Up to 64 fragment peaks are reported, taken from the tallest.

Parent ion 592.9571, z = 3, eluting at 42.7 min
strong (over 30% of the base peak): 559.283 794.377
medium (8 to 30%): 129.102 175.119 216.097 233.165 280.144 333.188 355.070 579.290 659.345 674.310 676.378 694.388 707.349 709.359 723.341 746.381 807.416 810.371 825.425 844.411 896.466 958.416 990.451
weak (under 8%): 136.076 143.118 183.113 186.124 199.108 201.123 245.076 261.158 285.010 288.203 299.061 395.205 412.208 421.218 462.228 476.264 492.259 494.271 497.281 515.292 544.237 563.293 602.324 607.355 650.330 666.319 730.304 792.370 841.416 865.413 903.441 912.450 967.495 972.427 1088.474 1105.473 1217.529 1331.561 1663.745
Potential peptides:
- TGVHVLSMAASGSSGM[Oxidation]LR - 90%
Mods: oxidation on M16
Cleavages seen: 13 of 17
Protein match: Fruit body lectin homologue (tap1, Q50IV4)
Termini: one end was not made by the enzyme
Residues the ladder does not order: T1-H4, G15-M16
Assignments: y1 at 175.119, y2 at 288.203, y4 at 492.259, y5 at 579.290, y6 at 666.319, y7 at 723.341, y8 at 810.371, b4 at 395.205, b5 at 494.271, b6 at 607.355, b7 at 694.388, b8 at 825.425, b9 at 896.466, b10 at 967.495, y5-CH4SO at 515.292, y6-CH4SO at 602.324, y7-CH4SO at 659.345, y8-CH4SO at 746.381, y8-H2O at 792.370, b5-H2O at 476.264, b7-H2O at 676.378, b8-H2O at 807.416, ASG internal at 216.097

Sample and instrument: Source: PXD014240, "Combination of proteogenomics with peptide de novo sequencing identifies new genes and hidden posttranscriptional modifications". The sample was sourced from Sordaria macrospora. The sample: strain: R19027 (wild type); genotype: wild type; genome: PRJNA391581; material: mycelium; time: 7 days; medium: BMM liquid medium; method: trypsin digestion, pH 8. The enzyme used for digestion was trypsin.